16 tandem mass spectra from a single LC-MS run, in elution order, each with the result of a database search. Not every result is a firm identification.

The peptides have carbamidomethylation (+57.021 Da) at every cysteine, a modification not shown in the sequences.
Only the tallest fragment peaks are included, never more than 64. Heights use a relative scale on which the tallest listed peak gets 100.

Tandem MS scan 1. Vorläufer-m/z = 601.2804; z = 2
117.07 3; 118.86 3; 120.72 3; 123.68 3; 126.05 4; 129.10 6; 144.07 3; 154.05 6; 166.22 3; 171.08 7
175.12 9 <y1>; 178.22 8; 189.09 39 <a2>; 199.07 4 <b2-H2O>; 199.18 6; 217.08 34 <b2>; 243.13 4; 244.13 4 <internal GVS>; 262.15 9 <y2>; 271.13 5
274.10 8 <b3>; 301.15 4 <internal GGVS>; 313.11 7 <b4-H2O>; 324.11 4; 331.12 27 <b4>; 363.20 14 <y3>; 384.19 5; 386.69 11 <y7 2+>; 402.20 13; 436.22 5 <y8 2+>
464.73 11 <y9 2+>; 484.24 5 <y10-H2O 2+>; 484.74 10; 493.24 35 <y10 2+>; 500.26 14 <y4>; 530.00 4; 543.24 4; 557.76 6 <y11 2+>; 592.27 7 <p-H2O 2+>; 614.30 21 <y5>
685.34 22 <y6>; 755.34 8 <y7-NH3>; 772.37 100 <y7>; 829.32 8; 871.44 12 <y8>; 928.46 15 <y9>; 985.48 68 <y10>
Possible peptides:
  SEGGVSANHTSR 99%
Intensity explained: 82%
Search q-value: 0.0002
Protein: Peroxisomal multifunctional enzyme type 2 (HSD17B4, P51659)

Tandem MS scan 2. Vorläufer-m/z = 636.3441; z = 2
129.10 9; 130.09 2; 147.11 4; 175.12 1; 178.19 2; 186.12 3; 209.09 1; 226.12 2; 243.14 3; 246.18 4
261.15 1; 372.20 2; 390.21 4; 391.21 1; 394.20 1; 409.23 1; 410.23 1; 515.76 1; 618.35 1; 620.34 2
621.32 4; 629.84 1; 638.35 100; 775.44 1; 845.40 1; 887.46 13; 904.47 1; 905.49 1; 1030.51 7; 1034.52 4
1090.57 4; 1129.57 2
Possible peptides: not identified

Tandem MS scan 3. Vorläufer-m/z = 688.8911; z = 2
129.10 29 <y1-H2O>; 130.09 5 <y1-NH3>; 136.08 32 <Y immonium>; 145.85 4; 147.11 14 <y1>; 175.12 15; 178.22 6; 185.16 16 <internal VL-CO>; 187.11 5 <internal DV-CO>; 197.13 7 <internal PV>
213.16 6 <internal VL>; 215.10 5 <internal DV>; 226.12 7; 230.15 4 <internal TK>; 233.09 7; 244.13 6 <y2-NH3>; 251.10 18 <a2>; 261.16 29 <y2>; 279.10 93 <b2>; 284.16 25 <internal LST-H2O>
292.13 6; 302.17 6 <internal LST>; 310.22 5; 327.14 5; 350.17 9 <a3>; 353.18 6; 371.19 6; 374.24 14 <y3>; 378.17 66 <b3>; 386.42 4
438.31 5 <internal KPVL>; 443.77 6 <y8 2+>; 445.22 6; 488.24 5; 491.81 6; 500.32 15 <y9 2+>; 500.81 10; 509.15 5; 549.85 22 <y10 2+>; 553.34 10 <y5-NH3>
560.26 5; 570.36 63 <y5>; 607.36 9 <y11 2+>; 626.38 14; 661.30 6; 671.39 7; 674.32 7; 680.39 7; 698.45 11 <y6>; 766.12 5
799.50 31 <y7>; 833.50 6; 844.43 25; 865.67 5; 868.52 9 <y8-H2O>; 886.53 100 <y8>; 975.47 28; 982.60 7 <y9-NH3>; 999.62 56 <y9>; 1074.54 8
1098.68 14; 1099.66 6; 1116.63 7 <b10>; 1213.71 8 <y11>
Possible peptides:
  YDVLSTKPVLNK 99%
Intensity explained: 75%
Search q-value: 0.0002
Protein: Acid ceramidase (ASAH1, Q13510)

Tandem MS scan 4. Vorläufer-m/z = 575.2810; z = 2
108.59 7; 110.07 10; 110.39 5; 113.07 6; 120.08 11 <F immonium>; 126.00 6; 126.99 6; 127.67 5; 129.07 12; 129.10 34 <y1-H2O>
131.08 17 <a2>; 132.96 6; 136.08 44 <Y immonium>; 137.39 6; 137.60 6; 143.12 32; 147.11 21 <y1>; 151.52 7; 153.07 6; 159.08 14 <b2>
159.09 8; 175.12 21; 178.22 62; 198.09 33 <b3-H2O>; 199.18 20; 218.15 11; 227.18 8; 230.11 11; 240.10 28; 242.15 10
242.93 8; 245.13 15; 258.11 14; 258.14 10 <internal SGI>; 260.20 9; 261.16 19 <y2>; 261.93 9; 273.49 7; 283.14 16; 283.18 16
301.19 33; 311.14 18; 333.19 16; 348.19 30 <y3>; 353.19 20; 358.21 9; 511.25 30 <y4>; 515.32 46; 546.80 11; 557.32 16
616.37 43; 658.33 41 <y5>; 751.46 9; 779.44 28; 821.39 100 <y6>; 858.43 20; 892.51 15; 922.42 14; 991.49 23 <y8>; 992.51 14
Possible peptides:
  ASGIYFYSNK 99%
Intensity explained: 38%
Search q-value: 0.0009
Protein: AarF domain-containing protein kinase 1 (ADCK1, Q86TW2)

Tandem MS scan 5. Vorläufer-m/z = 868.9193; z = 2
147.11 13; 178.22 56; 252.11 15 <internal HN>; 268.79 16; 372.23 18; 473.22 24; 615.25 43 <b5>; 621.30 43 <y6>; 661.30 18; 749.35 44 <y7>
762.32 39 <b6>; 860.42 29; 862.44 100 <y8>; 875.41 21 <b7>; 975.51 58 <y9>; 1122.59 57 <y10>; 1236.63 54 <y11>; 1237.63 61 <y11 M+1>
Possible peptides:
  TFN[Deamidated]HNFILQGSSTNR 60%
  TFNHN[Deamidated]FILQGSSTNR 30%
  another sequence or form 10%
Same sequence; the site is what is uncertain.
Protein: Rab effector MyRIP (MYRIP, Q8NFW9)

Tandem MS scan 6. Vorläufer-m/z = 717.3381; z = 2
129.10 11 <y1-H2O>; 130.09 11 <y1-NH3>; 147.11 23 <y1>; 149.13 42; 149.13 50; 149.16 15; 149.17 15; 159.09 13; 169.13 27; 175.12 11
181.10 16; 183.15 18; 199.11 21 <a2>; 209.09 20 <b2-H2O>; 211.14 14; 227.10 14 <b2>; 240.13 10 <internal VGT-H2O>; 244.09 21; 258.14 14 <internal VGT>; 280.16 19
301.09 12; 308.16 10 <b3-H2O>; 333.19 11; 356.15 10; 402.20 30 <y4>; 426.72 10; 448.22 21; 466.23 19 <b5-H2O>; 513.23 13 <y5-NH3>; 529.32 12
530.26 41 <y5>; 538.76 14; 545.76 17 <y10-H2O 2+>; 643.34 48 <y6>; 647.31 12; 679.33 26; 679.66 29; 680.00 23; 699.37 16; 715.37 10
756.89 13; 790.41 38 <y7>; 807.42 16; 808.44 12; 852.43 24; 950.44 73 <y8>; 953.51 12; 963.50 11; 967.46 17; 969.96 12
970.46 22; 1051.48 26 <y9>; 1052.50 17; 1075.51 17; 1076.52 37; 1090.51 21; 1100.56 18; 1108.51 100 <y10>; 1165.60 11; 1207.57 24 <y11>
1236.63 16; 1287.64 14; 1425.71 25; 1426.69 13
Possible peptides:
  EPVGTCFLQD[Dehydrated]GTK 60%
  EPVGTCFLQDGT[Dehydrated]K 30%
Same sequence; the site is what is uncertain.
Protein: Integrin alpha-V (ITGAV, P06756)

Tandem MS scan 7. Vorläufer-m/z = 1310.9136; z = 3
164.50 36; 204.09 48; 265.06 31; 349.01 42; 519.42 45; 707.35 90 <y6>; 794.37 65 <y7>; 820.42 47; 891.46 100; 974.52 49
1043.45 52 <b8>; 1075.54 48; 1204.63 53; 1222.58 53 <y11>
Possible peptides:
  LRNEDYHDYSSTDVSPEESPSEGLNNLSSPGSYQR as its M+1 isotope 60%
  another sequence or form 40%

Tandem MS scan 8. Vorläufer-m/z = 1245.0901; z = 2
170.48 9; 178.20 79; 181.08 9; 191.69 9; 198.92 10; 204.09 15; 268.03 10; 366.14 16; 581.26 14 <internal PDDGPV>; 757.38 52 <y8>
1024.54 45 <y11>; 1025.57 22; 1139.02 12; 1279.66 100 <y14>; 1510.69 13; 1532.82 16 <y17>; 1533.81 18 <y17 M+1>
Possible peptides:
  LSQADDPDDGPVPGTPGLPGSTGNPK 60%
  another sequence or form 40%

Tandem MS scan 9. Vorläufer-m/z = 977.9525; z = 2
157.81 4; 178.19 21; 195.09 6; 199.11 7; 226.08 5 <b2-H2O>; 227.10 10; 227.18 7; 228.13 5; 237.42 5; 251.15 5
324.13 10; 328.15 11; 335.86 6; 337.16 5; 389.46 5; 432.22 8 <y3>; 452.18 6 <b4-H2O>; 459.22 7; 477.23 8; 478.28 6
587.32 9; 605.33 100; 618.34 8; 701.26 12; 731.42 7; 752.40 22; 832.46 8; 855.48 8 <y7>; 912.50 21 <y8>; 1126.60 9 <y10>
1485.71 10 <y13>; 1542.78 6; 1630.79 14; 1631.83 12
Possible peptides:
  ENPETEEDVGPVVQHIY 90%
Intensity explained: 17%
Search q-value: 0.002
Protein: Integrin alpha-V (ITGAV, P06756)

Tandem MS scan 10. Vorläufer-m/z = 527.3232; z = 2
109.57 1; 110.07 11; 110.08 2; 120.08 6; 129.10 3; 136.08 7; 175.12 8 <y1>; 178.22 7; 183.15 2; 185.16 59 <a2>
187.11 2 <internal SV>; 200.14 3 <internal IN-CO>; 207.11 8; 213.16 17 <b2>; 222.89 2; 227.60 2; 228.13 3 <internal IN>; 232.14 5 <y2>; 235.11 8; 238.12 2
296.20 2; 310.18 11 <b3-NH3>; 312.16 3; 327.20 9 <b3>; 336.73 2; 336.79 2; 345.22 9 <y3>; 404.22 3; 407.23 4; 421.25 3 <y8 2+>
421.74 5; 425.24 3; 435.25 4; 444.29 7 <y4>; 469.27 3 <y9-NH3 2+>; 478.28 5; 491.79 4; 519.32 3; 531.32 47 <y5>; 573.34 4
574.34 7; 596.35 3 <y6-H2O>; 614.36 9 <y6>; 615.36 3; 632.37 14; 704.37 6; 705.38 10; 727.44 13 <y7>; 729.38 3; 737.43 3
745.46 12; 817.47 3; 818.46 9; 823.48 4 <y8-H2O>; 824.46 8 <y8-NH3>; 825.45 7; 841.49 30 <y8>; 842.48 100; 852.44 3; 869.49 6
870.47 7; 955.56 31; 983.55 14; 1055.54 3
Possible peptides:
  VINIT[Dehydrated]SVLGR 70%
  another sequence or form 30%

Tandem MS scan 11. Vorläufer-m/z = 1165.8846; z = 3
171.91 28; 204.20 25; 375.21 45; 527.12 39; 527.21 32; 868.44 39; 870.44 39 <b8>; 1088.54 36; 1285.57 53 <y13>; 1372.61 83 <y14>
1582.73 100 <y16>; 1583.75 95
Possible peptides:
  RPSQSSQVSEGSLSSFTFPLSGSSTSESLESSSK as its M+1 isotope 60%
  another sequence or form 40%

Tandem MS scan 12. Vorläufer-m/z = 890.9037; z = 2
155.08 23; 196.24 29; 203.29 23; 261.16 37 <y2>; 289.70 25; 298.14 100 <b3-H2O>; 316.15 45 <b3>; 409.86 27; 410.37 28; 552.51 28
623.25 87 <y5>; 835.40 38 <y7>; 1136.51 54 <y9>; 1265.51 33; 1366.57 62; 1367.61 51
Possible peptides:
  DSIVTEWDLVCN[Deamidated]SNK 45%
  DSIVTEWDLVCNSN[Deamidated]K 40%
  another sequence or form 15%
Same sequence; the site is what is uncertain.
Protein: Organic anion transporter 3 (SLC22A8, Q8TCC7)

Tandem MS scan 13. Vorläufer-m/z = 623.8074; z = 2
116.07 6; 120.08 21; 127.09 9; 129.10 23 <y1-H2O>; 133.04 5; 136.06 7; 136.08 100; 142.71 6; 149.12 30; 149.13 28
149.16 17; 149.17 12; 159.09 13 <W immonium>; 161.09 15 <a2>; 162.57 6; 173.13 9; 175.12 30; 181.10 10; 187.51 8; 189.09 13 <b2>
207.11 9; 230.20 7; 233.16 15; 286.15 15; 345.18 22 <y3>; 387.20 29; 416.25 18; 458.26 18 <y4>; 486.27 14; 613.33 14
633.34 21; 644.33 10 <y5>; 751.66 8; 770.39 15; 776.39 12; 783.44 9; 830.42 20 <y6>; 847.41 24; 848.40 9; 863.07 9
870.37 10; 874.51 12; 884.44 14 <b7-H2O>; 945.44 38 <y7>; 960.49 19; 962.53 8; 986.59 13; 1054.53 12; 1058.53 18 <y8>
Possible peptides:
  TSLDWWITD[Dehydrated]K 60%
  TSLDWWIT[Dehydrated]DK 30%
Same sequence; the site is what is uncertain.
Protein: Lysosome membrane protein 2 (SCARB2, Q14108)

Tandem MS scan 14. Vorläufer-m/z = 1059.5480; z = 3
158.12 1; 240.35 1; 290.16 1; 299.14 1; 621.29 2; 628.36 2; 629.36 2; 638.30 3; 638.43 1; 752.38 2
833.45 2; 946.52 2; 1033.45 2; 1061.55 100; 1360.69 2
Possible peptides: none found

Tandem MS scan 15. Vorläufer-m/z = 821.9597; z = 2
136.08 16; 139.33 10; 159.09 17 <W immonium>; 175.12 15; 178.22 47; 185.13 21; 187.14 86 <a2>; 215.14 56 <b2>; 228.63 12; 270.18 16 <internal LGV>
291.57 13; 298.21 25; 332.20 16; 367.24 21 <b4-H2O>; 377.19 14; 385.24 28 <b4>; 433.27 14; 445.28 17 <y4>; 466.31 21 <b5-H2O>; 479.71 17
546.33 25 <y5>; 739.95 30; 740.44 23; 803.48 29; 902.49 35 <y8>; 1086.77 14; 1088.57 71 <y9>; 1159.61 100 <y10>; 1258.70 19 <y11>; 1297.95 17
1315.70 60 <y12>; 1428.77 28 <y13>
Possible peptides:
  TILGVAWNEITGQIK 99%
Intensity explained: 64%
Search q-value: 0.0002
Protein: Ufm1-specific protease 2 (UFSP2, Q9NUQ7)

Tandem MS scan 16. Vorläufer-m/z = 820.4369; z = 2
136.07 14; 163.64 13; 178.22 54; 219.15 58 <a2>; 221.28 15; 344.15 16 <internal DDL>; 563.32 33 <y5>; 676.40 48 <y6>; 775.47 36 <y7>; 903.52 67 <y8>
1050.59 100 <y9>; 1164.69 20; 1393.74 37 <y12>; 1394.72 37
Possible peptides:
  FVDDLFQVILSTSR 90%
Intensity explained: 72%
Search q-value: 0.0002
Protein: Plexin-B1 (PLXNB1, O43157)

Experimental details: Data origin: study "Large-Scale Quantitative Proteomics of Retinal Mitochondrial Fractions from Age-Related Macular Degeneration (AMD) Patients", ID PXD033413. Species of origin: Homo sapiens. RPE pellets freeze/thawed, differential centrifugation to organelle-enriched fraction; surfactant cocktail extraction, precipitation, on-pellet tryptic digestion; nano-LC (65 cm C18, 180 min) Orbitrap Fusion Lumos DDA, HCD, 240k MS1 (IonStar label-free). The sample: material: retinal pigment epithelium, organelle-enriched fraction; clinical group: early AMD (Minnesota Grading System stage 2). Digestion: trypsin. For these measurements the instrument was Orbitrap Fusion Lumos.